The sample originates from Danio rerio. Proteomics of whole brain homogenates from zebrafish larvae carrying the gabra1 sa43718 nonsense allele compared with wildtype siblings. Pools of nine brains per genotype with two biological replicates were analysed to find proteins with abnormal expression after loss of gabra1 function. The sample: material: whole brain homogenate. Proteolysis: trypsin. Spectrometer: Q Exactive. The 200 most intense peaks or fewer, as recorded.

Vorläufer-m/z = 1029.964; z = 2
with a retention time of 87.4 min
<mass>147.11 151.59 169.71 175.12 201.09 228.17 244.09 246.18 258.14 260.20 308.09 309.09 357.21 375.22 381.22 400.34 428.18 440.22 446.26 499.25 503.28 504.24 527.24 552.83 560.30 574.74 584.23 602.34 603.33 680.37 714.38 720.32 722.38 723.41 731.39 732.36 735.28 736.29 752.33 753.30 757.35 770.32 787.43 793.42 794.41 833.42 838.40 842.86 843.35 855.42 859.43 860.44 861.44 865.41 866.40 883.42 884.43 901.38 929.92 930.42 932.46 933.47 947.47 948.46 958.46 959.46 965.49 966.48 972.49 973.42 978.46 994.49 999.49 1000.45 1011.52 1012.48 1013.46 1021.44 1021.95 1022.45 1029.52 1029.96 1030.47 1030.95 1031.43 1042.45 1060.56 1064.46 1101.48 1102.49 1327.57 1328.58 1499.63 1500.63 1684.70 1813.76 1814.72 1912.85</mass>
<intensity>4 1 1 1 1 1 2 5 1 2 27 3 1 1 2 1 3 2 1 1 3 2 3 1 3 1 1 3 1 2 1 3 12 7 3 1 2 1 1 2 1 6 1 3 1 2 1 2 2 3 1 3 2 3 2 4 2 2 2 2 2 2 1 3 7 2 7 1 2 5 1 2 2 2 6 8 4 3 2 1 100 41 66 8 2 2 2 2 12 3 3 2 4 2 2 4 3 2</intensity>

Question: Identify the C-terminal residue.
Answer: Residue: lysine (K).

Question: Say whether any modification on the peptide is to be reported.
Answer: No reportable modification.

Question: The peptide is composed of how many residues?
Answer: The peptide has 19 residues.

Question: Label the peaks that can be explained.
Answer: y1 147.11, b2 201.09, y2-H2O 228.17, y2 246.18, y3-H2O 357.21, y3 375.22, y4 446.26, y5 560.30, internal PEGDNA 584.23, y7 732.36, b7 757.35, b16²⁺ 842.86, y16²⁺ 865.41, y17²⁺ 929.92, y17²⁺ iso1 930.42, y9 958.46, y9 iso1 959.46, b9 973.42, parent-NH3²⁺ 1021.44, parent-NH3²⁺ iso1 1021.95, parent-NH3²⁺ iso2 1022.45, parent²⁺ 1029.96, b10 1101.48, b10 iso1 1102.49, b12 1327.57, b12 iso1 1328.58, b14 1499.63, b14 iso1 1500.63, b16 1684.70, b17 1813.76, b18 1912.85

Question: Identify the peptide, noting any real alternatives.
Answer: AEEAARESEQPEGDNAEVK
P(correct): 0.99
Alternative assignments: none

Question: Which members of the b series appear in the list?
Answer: b2, b7, b9, b10, b12, b14, b16, b17 and b18.

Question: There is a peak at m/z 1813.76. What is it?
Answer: The identity of the m/z 1813.76 peak is b17: the first 17 residues (AEEAARESEQPEGDNAE), charge 1+.